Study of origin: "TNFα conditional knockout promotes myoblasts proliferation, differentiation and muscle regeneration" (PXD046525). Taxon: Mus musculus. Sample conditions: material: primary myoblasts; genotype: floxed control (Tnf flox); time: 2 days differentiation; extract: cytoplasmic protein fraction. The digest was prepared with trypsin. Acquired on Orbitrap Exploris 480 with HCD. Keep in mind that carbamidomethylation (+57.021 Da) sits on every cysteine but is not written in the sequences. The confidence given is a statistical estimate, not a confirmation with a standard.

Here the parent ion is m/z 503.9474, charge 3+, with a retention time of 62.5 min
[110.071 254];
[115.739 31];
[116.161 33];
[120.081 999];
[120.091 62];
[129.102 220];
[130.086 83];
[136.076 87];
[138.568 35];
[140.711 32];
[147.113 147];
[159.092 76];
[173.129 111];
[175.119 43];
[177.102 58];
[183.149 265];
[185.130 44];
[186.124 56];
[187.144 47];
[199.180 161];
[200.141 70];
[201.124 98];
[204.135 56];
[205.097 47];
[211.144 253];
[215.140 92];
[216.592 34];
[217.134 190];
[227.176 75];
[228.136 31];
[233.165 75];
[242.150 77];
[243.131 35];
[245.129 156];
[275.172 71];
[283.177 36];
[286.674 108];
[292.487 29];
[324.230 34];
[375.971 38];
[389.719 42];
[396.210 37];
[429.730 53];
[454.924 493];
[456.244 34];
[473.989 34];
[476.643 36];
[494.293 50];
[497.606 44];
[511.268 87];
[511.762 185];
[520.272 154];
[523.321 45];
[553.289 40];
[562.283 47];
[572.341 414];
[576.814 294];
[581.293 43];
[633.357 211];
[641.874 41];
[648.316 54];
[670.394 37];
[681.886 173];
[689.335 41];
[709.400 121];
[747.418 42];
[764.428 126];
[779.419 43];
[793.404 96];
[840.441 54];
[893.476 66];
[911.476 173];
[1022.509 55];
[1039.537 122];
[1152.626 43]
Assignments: 147.113 (y(1)); 204.135 (y(2)); 275.172 (y(3)); 572.341 (y(6)); 286.674 (y(6)++); 709.400 (y(7)); 840.441 (y(8)); 911.476 (y(9)); 456.244 (y(9)++); 1039.537 (y(10)); 520.272 (y(10)++); 1152.626 (y(11)); 576.814 (y(11)++); 633.357 (y(12)++); 681.886 (y(13)++); 454.924 (y(13)+++); 245.129 (b(2)); 670.394 (b(6)); 129.102 (y(1)-H2O); 130.086 (y(1)-NH3); 186.124 (y(2)-H2O); 893.476 (y(9)-H2O); 1022.509 (y(10)-NH3); 511.268 (y(10)-H2O++); 511.762 (y(10)-NH3++); 217.134 (a(2)); 173.129 (int SL-CO); 183.149 (int PL-CO); 185.130 (int LA); 199.180 (int LI-CO); 201.124 (int SL); 211.144 (int PL); 227.176 (int LI); 242.150 (int IQ); 324.230 (int PLI); 523.321 (int PLIQA); 110.071 (imm H); 120.081 (imm F)
Match: FPLIQAMHPSLAGK
Reliability: secure
Modifications: none; Monoisotopic mass: 1508.8174 Da; Mass error: +2.0 ppm; Intensity explained: 77%; Observed mass: 1508.820 Da; Cleavage: one end was not made by the enzyme